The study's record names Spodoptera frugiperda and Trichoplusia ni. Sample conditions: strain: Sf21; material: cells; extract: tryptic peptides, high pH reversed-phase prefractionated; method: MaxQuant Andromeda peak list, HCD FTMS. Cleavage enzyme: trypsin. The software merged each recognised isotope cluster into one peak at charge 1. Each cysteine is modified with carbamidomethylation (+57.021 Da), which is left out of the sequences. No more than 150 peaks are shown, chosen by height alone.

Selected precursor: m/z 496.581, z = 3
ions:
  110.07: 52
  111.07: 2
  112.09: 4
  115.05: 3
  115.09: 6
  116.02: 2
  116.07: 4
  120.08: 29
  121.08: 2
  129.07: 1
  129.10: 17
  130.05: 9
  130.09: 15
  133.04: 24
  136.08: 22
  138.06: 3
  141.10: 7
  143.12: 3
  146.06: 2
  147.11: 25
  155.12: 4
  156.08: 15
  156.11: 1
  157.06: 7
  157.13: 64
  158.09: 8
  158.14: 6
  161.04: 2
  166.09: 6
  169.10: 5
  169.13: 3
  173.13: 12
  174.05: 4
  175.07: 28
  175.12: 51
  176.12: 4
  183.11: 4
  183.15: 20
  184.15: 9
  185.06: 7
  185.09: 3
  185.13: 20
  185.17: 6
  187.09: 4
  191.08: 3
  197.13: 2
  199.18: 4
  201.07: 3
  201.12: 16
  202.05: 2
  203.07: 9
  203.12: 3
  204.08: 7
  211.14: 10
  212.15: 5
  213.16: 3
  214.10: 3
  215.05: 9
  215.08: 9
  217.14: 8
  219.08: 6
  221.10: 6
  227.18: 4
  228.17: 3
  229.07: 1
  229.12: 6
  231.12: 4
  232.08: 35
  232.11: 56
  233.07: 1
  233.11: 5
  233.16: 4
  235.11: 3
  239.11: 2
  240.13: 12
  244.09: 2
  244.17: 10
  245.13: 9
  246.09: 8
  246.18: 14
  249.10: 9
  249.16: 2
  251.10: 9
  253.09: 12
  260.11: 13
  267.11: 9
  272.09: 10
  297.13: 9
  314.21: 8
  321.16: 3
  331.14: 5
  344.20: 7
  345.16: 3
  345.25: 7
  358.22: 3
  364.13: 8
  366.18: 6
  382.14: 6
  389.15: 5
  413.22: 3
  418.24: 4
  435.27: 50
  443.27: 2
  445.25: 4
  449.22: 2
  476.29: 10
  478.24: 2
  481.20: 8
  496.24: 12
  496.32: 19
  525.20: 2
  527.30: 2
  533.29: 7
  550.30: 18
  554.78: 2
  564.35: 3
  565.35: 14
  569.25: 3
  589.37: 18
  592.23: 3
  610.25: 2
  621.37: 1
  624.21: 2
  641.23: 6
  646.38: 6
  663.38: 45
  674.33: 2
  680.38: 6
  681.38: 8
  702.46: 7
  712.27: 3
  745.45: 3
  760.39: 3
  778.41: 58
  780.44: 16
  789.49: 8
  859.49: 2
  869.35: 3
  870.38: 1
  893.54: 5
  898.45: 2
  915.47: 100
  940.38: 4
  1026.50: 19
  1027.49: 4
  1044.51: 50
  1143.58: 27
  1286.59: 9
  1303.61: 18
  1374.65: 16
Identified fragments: y1 (175.12), y3 (435.27), y4 (550.30), y5 (663.38), y6 (778.41), y7 (915.47), y8 (1044.51), y9 (1143.58), y10 (1303.61), y11 (1374.65), b2 (185.13), b3 (345.16), y1-17 (158.09), y3-17 (418.24), y7-17 (898.45), y8-18 (1026.50), y10-17 (1286.59), a2 (157.13), internal-VE-28 (201.12), internal-AC-28 (204.08), internal-VE (229.12), internal-AC (232.08), internal-CV-28 (232.11), internal-EH-28 (239.11), internal-EH-18 (249.10), internal-HD (253.09), internal-CV (260.11), internal-EH (267.11), internal-ACV (331.14), internal-EHD-18 (364.13), internal-VEH (366.18), internal-EHD (382.14), internal-CVE (389.15), internal-VEHD (481.20), imm H (110.07), imm R-17 (112.09), imm F (120.08), imm C(cam) (133.04), imm H M+1 (111.07), imm F M+1 (121.08), a2 M+1 (158.14), y1 M+1 (176.12)
Possible identities:
1) LACVEHDLDFLR	0.99
Elemental formula: C65H102N18O20S | Theoretical neutral mass: 1486.7238 Da | Specificity: one end was not made by the enzyme